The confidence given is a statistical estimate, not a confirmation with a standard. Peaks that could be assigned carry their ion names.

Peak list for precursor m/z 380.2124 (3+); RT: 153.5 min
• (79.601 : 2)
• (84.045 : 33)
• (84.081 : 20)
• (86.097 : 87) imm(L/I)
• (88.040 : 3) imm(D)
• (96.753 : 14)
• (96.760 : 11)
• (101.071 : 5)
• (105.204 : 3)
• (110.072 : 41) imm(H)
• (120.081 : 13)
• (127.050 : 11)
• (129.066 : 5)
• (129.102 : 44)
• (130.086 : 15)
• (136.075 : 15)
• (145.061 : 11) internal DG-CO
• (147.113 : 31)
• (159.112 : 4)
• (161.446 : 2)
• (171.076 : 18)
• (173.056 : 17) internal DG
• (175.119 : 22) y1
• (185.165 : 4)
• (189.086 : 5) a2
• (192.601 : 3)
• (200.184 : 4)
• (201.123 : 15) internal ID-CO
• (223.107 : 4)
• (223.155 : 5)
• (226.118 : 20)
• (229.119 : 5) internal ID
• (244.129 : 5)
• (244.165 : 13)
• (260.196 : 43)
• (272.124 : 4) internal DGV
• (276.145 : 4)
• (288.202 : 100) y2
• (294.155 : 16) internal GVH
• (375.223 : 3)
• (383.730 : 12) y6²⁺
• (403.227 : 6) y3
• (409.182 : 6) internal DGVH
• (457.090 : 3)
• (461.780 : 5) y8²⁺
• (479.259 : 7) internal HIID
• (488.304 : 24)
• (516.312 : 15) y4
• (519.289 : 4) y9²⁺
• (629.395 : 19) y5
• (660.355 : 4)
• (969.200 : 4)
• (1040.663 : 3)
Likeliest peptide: TDGVHIIDLR - secure
Molecular formula: C49H83N15O16
Theoretical neutral mass: 1137.6142 Da
Error: +1.0 ppm
Share of listed intensity explained: 50%
Cleavages seen: 8 of 9
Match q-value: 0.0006
Neutral mass: 1137.615 Da

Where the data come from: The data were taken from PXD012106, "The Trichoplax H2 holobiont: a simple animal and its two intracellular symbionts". Organism of origin: Trichoplax sp. H2. Sample conditions: material: whole animals. Cleaved with trypsin. The mass spectrometer used was Q Exactive, with HCD as the fragmentation method.